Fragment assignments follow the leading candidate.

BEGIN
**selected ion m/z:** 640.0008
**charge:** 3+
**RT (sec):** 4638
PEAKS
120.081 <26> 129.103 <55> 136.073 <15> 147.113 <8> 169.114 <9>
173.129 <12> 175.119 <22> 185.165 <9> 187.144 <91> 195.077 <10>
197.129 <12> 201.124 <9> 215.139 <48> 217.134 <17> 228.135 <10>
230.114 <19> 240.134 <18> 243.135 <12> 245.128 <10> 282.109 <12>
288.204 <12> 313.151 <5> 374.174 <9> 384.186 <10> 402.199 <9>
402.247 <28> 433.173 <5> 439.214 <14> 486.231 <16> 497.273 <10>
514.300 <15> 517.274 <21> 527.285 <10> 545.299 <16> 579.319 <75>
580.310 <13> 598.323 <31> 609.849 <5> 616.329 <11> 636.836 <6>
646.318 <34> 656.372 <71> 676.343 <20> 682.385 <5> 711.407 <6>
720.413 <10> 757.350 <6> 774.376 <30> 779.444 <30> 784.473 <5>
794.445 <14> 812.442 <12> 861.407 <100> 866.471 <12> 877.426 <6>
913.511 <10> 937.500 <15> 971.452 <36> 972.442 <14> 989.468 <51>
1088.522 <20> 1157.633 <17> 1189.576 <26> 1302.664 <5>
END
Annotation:
y1 175.119
y2 288.204
y3 402.247
y4 517.274
y5 646.318
y6 774.376
y7 861.407
y8 989.468
y9 1088.522
y10 1189.576
y11 1302.664
b2 215.139
b6 545.299
b7 616.329
y6-NH3 757.350
y8-H2O 971.452
y8-NH3 972.442
y8-H2O²⁺ 486.231
b2-H2O 197.129
b6-H2O 527.285
b7-H2O 598.323
b8-H2O 711.407
b9-H2O 812.442
a2 187.144
internal TV-CO 173.129
internal TV 201.124
internal VQ 228.135
internal GTA 230.114
Best hit: TLTGTAALTVQSQEDNLR
Match confidence: near certain
Modifications: none | Formula: C79H136N24O31 | Monoisotopic mass: 1916.9803 Da | Mass error: +0.1 ppm | Organism: Homo sapiens | Order not shown by the fragments: T1-L2, T3-A6

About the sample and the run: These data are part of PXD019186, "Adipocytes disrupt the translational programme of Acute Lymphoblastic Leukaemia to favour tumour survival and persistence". Organism(s): Homo sapiens. The sample: strain: Nalm-6; material: leukaemia cells isolated from co-culture; health: acute lymphoblastic leukaemia; medium: RPMI 1640 with 10% FBS; extract: phosphopeptides (TiO2 enrichment). The digesting enzyme was trypsin. Mass spectrometer used: Q Exactive.